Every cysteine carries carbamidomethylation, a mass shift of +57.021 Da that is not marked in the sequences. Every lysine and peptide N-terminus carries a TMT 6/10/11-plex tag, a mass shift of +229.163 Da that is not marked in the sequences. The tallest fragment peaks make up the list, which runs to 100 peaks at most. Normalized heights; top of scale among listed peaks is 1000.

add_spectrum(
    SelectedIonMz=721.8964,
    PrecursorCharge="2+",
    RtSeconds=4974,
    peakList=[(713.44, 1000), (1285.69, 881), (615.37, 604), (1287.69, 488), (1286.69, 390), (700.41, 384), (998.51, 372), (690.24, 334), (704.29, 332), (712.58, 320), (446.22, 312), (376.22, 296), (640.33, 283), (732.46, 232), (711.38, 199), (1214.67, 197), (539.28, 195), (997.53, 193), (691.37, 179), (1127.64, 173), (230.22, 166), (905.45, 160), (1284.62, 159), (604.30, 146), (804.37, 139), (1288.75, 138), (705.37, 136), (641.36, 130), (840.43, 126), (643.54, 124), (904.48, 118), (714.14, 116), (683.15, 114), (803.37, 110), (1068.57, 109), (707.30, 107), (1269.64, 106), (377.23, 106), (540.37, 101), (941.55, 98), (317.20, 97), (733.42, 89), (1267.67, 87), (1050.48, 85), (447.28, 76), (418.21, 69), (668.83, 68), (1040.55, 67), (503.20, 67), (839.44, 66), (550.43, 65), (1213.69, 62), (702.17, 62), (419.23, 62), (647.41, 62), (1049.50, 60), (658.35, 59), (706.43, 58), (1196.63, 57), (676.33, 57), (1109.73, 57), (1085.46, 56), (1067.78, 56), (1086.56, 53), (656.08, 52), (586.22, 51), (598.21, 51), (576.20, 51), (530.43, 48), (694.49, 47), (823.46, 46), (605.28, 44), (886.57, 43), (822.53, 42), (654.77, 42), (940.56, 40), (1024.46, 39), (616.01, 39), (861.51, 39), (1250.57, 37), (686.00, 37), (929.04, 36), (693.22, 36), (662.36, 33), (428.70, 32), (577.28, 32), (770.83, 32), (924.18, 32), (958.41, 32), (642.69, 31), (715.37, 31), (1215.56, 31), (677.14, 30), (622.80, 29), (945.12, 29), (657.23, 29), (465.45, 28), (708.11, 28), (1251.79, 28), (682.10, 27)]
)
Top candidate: SEGTQATYK
Assignment confidence: firm, 99%
Chemical formula: C57[13C]8H105N13[15N]2O21 | Error: -2.5 ppm | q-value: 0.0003 | Measured neutral mass: 1441.778 Da
Fragment assignments: 317.20 (b1), 376.22 (y1), 377.23 (y1 isotope), 418.21 (a2), 446.22 (b2), 447.28 (b2 isotope), 503.20 (b3), 539.28 (y2), 586.22 (b4-H2O), 604.30 (b4), 605.28 (b4 isotope), 640.33 (y3), 641.36 (y3 isotope), 711.38 (y4), 712.58 (prec-H2O++), 732.46 (b5), 733.42 (b5 isotope), 803.37 (b6), 839.44 (y5), 904.48 (b7), 940.56 (y6), 997.53 (y7), 1049.50 (b8-H2O), 1050.48 (b8-NH3)

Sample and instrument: The specimen is from Rattus norvegicus. Recorded for this sample: strain: Han Wistar (RjHan:WI); time: 12 weeks on diet; diet: CDAA and CSAA animals mixed in one TMT plex. Protein digestion was performed with trypsin. Note that the data were acquired on Orbitrap Fusion Lumos with CID fragmentation. Fragment m/z values are accurate only to about 0.5.